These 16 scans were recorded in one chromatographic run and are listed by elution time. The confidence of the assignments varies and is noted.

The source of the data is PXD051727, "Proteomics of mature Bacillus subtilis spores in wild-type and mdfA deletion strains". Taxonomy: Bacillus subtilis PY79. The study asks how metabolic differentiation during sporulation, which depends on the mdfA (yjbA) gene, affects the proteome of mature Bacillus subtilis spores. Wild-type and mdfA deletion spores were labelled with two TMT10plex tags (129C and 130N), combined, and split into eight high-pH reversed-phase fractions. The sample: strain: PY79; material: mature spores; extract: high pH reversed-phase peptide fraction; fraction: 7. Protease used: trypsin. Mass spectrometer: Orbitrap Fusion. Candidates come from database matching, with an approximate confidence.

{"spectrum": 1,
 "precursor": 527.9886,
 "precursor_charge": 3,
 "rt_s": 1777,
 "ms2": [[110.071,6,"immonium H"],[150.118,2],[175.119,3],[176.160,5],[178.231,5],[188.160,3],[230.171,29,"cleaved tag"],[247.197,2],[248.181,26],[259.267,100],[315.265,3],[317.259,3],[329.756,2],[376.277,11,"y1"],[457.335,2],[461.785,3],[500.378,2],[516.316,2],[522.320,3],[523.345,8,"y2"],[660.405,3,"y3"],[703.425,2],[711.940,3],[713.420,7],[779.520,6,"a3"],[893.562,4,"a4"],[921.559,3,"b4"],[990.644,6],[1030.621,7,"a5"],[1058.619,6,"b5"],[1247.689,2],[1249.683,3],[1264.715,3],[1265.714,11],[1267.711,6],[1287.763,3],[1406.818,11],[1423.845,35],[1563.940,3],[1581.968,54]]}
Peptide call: [+229.1629]-K[+229.1629]GYNHFK[+229.1629] via the M+1 peak (0.55)
Precursor neutral mass: 1580.944 Da (M+1 peak)

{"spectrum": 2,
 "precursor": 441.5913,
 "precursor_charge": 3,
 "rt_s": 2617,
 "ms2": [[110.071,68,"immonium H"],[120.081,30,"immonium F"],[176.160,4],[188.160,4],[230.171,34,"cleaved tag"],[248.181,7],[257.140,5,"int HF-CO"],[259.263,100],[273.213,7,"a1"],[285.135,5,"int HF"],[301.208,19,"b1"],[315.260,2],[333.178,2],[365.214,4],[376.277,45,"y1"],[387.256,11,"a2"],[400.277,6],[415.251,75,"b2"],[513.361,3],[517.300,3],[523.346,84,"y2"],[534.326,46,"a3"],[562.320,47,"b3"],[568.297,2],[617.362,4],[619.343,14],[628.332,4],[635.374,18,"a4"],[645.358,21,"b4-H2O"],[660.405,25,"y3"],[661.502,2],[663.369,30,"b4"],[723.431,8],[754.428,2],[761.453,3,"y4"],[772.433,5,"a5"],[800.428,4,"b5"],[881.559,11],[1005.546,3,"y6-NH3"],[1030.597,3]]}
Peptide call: [+229.1629]-ANFTHFK[+229.1629] (0.99)
PTMs: a TMT 6/10/11-plex tag on the N-terminus and a TMT 6/10/11-plex tag on K7; Calculated mass: 1321.7549 Da; Precursor neutral mass: 1321.752 Da

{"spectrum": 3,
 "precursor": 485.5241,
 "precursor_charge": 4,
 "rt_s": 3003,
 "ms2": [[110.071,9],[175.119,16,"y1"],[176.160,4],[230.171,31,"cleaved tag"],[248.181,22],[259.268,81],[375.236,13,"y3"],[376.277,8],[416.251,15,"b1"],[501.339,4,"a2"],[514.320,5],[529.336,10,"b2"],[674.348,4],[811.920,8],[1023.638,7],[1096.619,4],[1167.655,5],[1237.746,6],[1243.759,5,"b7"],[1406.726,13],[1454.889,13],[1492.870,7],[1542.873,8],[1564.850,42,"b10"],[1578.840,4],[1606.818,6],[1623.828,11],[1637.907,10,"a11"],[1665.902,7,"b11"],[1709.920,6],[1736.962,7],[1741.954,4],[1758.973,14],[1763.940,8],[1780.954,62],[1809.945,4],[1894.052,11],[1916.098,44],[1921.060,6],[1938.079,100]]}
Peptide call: [+229.1629]-WLQTGAK[+229.1629]PSDTVR plus a sodium ion in place of a proton (+21.982 Da), site not determined (0.90)
Precursor neutral mass: 1938.067 Da

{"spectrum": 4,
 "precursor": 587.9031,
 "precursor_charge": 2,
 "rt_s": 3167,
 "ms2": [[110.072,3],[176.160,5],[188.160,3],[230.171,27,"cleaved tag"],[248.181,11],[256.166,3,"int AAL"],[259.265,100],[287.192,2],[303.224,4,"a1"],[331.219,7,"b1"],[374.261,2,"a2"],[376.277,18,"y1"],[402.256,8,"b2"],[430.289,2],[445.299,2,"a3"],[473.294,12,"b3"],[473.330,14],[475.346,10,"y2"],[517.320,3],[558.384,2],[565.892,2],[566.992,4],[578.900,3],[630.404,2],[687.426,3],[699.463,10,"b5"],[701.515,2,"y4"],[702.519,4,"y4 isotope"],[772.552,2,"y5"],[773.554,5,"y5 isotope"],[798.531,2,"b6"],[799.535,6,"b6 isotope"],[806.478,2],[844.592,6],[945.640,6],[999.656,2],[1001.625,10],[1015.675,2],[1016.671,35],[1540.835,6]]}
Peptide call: [+229.1629]-TAALIVK[+229.1629] via the M+1 peak (0.98)
PTMs: a TMT 6/10/11-plex tag on the N-terminus and a TMT 6/10/11-plex tag on K7; Calculated mass: 1172.7898 Da; Precursor neutral mass: 1173.792 Da (M+1 peak)

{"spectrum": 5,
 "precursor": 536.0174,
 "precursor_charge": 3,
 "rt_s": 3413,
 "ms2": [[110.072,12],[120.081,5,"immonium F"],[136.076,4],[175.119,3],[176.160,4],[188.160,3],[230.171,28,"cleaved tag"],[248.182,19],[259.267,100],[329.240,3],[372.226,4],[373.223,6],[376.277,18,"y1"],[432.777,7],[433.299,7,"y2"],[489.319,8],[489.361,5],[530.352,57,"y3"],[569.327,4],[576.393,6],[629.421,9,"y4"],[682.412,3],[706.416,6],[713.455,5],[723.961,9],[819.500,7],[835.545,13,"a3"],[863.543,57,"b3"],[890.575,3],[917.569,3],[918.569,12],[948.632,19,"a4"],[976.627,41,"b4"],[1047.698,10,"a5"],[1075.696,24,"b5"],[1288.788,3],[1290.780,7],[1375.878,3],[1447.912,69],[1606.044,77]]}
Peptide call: [+229.1629]-FK[+229.1629]EIVPGK[+229.1629] via the M+1 peak (0.99)
PTMs: a TMT 6/10/11-plex tag on the N-terminus, a TMT 6/10/11-plex tag on K2 and a TMT 6/10/11-plex tag on K8; Calculated mass: 1604.0270 Da; Precursor neutral mass: 1605.030 Da (M+1 peak)

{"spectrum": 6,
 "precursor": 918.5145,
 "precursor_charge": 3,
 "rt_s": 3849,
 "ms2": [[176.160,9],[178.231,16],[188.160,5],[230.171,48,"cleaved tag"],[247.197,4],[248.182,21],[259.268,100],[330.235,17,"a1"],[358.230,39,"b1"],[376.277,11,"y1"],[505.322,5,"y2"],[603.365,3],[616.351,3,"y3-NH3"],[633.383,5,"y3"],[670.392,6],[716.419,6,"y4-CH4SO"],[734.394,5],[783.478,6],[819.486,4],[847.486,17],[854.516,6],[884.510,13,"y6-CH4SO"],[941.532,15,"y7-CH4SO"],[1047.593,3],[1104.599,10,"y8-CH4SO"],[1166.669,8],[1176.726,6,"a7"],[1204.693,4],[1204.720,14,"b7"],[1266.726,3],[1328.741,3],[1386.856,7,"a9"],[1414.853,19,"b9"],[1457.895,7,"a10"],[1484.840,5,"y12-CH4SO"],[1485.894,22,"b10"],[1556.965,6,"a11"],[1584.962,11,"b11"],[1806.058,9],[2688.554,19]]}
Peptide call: [+229.1629]-QPGSTFK[+229.1629]PLAVYGPAM[+15.9949]QEK[+229.1629] via the M+1 peak (0.85)
PTMs: a TMT 6/10/11-plex tag on the N-terminus, a TMT 6/10/11-plex tag on K7, oxidation on M16 and a TMT 6/10/11-plex tag on K19; Calculated mass: 2751.5238 Da; Precursor neutral mass: 2752.522 Da (M+1 peak)

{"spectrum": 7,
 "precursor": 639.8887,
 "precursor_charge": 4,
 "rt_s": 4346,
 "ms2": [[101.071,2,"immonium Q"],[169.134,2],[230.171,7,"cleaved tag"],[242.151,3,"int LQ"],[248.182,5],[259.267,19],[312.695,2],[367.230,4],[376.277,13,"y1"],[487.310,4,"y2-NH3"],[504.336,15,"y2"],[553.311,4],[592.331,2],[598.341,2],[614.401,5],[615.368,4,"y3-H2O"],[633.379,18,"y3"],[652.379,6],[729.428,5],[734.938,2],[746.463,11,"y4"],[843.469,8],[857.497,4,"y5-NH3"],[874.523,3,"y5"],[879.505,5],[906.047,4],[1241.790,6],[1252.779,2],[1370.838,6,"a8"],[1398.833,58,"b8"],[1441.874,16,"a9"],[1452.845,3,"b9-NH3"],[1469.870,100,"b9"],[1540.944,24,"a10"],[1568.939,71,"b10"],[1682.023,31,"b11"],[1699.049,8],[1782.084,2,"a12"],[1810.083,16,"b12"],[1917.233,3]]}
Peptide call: [+229.1629]-K[+229.1629]RPGVC[+57.0215]LEAVLQLEQK[+229.1629] via the M+1 peak (0.99)
PTMs: a TMT 6/10/11-plex tag on the N-terminus, a TMT 6/10/11-plex tag on K1, carbamidomethylation on C6 and a TMT 6/10/11-plex tag on K16; Calculated mass: 2554.5237 Da; Precursor neutral mass: 2555.526 Da (M+1 peak)

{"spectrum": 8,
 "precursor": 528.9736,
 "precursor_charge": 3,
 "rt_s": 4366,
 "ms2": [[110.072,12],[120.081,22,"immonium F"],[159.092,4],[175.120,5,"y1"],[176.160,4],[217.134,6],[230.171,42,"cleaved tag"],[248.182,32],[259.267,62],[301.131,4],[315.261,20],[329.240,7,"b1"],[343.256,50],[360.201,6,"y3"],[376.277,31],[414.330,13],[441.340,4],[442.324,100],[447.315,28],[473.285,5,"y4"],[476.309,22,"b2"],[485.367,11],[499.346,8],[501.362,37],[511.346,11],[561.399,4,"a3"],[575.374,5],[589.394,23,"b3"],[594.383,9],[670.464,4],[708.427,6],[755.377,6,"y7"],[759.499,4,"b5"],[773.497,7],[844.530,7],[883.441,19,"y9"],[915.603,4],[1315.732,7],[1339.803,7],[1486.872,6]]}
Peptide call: [+229.1629]-VFLIGANGQ[-17.0265]IGQR (0.40); alternatively [+229.1629]-VFLIGAN[-17.0265]GQIGQR (0.35)
The doubt is over which residue is modified.
Precursor neutral mass: 1583.899 Da

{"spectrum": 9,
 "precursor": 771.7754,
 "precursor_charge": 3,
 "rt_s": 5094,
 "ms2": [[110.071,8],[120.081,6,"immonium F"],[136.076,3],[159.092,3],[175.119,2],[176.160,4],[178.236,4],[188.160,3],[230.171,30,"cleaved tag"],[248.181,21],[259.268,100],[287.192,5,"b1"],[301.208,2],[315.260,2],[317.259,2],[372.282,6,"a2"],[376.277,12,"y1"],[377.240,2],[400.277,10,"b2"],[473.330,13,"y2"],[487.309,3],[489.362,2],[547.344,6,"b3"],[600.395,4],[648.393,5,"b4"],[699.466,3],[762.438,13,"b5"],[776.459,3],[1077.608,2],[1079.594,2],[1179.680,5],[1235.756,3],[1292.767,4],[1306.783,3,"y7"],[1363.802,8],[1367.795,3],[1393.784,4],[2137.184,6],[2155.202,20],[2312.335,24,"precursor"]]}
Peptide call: [+229.1629]-GIFTNPFAFEK[+229.1629]EPK[+229.1629] via the M+1 peak (0.75)
Precursor neutral mass: 2312.304 Da (M+1 peak)

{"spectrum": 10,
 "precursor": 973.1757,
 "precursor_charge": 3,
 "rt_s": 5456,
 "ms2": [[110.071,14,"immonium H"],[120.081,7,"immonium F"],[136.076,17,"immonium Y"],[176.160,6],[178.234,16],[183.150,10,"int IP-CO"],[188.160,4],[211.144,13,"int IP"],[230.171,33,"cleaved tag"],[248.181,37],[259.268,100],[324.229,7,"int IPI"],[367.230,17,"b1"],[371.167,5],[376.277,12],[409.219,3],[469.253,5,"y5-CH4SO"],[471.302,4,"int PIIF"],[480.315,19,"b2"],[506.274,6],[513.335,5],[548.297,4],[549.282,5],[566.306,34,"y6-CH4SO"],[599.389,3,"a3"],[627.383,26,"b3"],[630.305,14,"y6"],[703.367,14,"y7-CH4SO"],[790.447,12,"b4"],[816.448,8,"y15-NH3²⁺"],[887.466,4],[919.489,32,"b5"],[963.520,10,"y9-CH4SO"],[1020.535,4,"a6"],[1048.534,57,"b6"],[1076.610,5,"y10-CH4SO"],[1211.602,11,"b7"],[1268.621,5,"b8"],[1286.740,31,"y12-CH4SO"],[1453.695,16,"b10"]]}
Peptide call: [+229.1629]-HLFYEEYGQGIPIIFIHPPGM[+15.9949]GR via the M+1 peak (0.65); alternatively [+229.1629]-HLFYEEYGQGIPIIFIHPP[+15.9949]GMGR via the M+1 peak (0.25)
The doubt is over which residue is modified.
Precursor neutral mass: 2916.505 Da (M+1 peak)

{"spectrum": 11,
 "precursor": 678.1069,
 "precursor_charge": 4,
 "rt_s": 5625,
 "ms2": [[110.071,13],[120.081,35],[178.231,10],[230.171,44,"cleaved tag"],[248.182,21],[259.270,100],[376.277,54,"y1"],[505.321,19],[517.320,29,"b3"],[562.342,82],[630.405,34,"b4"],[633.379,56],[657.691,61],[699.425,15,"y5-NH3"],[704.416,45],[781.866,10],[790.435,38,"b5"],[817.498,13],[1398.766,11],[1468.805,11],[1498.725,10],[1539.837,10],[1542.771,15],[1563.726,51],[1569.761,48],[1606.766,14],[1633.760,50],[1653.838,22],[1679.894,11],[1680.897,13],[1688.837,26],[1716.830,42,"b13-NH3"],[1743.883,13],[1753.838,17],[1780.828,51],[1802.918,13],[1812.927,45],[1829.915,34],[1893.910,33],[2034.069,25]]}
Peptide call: [+229.1629]-SLSLC[+57.0215]LGC[+57.0215]RAC[+57.0215]EPVC[+57.0215]PSGVK[+229.1629] via the M+1 peak (0.60)
Precursor neutral mass: 2708.398 Da (M+1 peak)

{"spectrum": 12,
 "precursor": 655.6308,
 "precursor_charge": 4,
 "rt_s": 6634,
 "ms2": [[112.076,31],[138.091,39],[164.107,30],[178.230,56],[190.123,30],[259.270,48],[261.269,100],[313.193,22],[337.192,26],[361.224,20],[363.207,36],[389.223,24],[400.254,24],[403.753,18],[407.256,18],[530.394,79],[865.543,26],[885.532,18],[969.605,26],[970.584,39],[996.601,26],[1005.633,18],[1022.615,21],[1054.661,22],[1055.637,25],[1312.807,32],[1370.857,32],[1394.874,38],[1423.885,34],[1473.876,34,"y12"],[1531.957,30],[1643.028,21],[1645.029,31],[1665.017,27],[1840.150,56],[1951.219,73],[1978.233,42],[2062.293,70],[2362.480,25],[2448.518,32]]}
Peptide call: [+229.1629]-NEILFAIDHLNEIVRPNLLR via the M+1 peak (0.60); alternatively [+229.1629]-K[+229.1629]GYLHFHLK[+229.1629]VDTGM[+15.9949]NR (0.10)
The evidence is split between these peptides.
Precursor neutral mass: 2618.494 Da (M+1 peak)

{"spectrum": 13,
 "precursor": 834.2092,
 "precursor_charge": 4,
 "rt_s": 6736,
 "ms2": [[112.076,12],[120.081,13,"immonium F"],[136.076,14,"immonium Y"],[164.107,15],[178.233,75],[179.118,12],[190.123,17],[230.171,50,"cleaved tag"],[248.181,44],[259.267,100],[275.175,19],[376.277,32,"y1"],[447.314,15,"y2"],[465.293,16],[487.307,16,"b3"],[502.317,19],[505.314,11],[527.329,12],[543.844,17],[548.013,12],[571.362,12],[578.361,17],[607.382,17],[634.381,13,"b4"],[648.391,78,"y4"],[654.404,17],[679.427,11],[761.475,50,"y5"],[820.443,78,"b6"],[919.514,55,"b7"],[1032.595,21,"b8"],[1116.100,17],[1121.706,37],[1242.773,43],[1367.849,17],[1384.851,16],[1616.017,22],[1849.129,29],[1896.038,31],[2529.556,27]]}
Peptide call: [+229.1629]-AVSFGEVLQDDFK[+229.1629]TYAQNVISNAK[+229.1629] via the M+2 peak (0.75); alternatively [+229.1629]-AVSFGEVLQDDFK[+229.1629]TYAQN[+0.9840]VISNAK[+229.1629] via the M+1 peak (0.05); alternatively [+229.1629]-AVSFGEVLQ[+0.9840]DDFK[+229.1629]TYAQNVISNAK[+229.1629] via the M+1 peak (0.05)
The 1 Da shift has two readings: isotope or deamidation.
Precursor neutral mass: 3332.808 Da (M+2 peak)

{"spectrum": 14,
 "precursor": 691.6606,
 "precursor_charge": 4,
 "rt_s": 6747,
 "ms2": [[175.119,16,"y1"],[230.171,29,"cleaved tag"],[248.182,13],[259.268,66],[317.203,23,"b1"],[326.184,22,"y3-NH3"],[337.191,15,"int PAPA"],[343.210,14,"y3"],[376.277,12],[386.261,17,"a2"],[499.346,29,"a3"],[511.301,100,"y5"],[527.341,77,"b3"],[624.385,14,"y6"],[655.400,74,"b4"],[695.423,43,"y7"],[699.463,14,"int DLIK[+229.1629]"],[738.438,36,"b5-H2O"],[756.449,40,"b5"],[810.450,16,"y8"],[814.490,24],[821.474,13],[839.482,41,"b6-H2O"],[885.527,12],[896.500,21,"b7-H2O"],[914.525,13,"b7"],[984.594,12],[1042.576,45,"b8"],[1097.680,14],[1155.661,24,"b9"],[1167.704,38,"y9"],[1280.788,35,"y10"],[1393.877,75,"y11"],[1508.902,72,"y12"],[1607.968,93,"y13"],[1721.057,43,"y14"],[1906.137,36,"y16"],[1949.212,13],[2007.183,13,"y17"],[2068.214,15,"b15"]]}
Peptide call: [+229.1629]-SPIQTTGQLVDLIK[+229.1629]DAIPAPAR via the M+1 peak (0.99)
PTMs: a TMT 6/10/11-plex tag on the N-terminus and a TMT 6/10/11-plex tag on K14; Calculated mass: 2761.6108 Da; Precursor neutral mass: 2762.613 Da (M+1 peak)

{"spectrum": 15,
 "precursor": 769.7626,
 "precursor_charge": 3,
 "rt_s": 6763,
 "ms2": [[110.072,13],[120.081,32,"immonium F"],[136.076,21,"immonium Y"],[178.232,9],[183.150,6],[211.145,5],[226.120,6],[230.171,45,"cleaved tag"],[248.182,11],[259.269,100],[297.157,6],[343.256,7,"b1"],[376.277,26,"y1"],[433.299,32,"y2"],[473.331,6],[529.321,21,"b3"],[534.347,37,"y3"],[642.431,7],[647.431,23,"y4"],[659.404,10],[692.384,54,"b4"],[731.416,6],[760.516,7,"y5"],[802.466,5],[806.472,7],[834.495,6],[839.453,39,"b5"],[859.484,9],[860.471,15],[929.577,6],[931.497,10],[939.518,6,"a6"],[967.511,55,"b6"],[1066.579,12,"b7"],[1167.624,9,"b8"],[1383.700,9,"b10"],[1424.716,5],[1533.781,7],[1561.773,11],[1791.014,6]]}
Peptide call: [+229.1629]-LADYFQVTTDYLLTGK[+229.1629] via the M+1 peak (0.99)
PTMs: a TMT 6/10/11-plex tag on the N-terminus and a TMT 6/10/11-plex tag on K16; Calculated mass: 2305.2611 Da; Precursor neutral mass: 2306.266 Da (M+1 peak)

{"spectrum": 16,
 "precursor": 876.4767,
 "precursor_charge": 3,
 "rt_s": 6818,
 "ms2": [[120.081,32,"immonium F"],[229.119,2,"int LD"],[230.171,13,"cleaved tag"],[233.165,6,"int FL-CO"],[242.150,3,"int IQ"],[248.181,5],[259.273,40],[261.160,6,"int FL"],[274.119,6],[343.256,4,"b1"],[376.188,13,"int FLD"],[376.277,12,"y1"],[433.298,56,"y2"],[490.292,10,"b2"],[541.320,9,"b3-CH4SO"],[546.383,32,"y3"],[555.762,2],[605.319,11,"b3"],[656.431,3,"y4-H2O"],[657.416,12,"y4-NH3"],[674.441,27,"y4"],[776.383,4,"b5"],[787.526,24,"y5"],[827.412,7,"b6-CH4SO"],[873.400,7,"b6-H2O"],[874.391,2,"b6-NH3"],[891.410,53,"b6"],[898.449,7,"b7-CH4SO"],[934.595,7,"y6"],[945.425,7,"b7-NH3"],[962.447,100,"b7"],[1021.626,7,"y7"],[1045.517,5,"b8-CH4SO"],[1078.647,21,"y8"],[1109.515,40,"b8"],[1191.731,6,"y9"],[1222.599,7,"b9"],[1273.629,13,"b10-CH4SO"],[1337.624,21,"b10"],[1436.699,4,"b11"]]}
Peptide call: [+229.1629]-LM[+15.9949]N[+0.9840]GNDAFLDVIGSFIQLGK[+229.1629] (0.98)
PTMs: a TMT 6/10/11-plex tag on the N-terminus, oxidation on M2, deamidation on N3 and a TMT 6/10/11-plex tag on K20; Calculated mass: 2626.4082 Da; Precursor neutral mass: 2626.408 Da